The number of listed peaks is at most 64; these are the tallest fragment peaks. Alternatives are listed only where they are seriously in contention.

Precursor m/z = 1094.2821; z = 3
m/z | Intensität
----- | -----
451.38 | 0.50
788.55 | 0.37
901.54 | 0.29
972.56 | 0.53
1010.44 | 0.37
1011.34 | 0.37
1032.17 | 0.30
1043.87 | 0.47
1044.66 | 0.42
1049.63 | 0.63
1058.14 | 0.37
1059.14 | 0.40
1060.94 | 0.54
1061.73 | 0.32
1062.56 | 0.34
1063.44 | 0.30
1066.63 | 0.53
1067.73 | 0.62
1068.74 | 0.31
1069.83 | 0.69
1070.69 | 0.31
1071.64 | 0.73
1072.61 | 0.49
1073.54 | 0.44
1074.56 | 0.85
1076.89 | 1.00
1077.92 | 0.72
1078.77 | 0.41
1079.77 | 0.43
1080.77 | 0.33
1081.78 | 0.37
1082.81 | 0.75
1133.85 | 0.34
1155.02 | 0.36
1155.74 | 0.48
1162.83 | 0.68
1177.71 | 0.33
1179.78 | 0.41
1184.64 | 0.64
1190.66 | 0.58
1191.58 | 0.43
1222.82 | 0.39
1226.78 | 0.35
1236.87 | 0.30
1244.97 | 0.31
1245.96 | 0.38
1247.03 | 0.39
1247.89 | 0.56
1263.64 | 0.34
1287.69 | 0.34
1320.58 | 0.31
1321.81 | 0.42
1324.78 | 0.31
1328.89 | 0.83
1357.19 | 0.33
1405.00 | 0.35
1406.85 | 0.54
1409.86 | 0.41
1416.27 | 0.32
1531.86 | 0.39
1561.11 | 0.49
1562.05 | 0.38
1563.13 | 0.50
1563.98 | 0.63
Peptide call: [TMTpro]-NGAFVNAATLGAQETPLHLVALYSSK[TMTpro]
Est. probability: 0.90
Modified residues: a TMTpro tag on the N-terminus and a TMTpro tag on K26; Chemical formula: C136[13C]14H240N34[15N]4O43; Precursor error: +4.0 ppm; Matched intensity: 24%; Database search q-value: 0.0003; Protein match: Rabankyrin-5 (ANKFY1, Q9P2R3); Residues: 311-336; Organism: Homo sapiens; Order not shown by the fragments: N1-V5, N6-L10, A12-T15, P16-L17
Annotated peaks: 451.38 [y1]; 788.55 [y4]; 901.54 [y5]; 972.56 [y6]; 1071.64 [y7]; 1072.61 [y7 13C]; 1155.02 [b20++]; 1184.64 [y8]; 1190.66 [b21++]; 1244.97 [y21++]; 1263.64 [b10]; 1320.58 [b11]; 1321.81 [y9]; 1328.89 [b23++]; 1531.86 [y11]

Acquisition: The sample was taken from Homo sapiens. Digestion protease: trypsin. Acquired on Orbitrap Fusion Lumos with CID. MS2 resolution: low (0.5 m/z tolerance).